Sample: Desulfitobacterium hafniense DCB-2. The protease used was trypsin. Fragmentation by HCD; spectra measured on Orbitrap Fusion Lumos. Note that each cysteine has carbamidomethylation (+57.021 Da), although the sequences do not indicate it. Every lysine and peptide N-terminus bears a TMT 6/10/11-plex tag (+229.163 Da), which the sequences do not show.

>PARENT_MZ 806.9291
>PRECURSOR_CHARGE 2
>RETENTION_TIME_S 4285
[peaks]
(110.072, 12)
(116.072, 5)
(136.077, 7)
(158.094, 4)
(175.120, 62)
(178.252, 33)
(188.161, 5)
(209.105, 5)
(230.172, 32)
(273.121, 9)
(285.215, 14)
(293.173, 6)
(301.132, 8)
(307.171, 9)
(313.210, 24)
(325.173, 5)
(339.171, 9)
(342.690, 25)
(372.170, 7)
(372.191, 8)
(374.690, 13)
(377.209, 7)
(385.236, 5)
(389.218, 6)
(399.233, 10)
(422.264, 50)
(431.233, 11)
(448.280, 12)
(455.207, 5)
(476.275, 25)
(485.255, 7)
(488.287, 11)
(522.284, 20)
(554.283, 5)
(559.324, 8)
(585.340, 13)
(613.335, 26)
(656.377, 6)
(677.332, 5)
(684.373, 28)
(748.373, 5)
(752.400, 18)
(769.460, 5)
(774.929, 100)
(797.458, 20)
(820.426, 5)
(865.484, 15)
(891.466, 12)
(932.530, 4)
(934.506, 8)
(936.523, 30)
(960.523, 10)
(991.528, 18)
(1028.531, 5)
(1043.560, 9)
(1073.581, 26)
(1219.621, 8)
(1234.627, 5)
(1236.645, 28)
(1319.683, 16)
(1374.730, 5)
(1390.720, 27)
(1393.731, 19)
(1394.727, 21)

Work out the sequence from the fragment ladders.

Precursor: m/z 806.9291; charge: 2+; neutral mass: 1611.844 Da.

y ions in order from the C-terminus, measured from water plus a proton (19.018):
y1 175.120: +156.102 = R
y3 389.218: +214.098 = a gap that could be D + V
y4 488.287: +99.069 = V
y6 752.400: +264.113 = a gap that could be T + Y
y7 865.484: +113.084 = L/I
y8 936.523: +71.039 = A
y9 1073.581: +137.058 = H
y10 1236.645: +163.064 = Y
Intact peptide (MH+) less the final y ion: 376.21 = M(+15.99) with the terminal +229.16

The b series goes from the N-terminus, and its starting value is a proton (1.007):
b1 377.209: +376.202 = M(+15.99) with the terminal +229.16
b3 677.332: +300.123 = a gap that could be H + Y, or N + W
b4 748.373: +71.041 = A

From these steps alone: M[+15.9949]YHAL{264.113}V{214.098}R. Each L may be isoleucine.

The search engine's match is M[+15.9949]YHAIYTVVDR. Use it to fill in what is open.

YT accounts for the 264.113 gap (calc. 264.111).
VD accounts for the 214.098 gap (calc. 214.095).
Calculated mass 1611.828 Da; observed 1611.844 Da.

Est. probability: 99%
Explained peaks: imm(H) at 110.072 | imm(Y) at 136.077 | y(1)-NH3 at 158.094 | y(1) at 175.120 | tag ion at 230.172 | y(2)-NH3 at 273.121 | internal YHA at 372.170 | y(3)-NH3 at 372.191 | b(1) at 377.209 | y(3) at 389.218 | b(5)++ at 431.233 | b(2)-CH4SO at 476.275 | internal YHAI at 485.255 | y(4) at 488.287 | b(7)-H2O++ at 554.283 | b(3)-CH4SO at 613.335 | b(3) at 677.332 | b(4)-CH4SO at 684.373 | b(4) at 748.373 | y(6) at 752.400 | p-CH4SO++ at 774.929 | b(5)-CH4SO at 797.458 | y(7) at 865.484 | y(8) at 936.523 | b(6)-CH4SO at 960.523 | y(9) at 1073.581 | y(10)-NH3 at 1219.621 | y(10) at 1236.645 | b(10)-CH4SO at 1374.730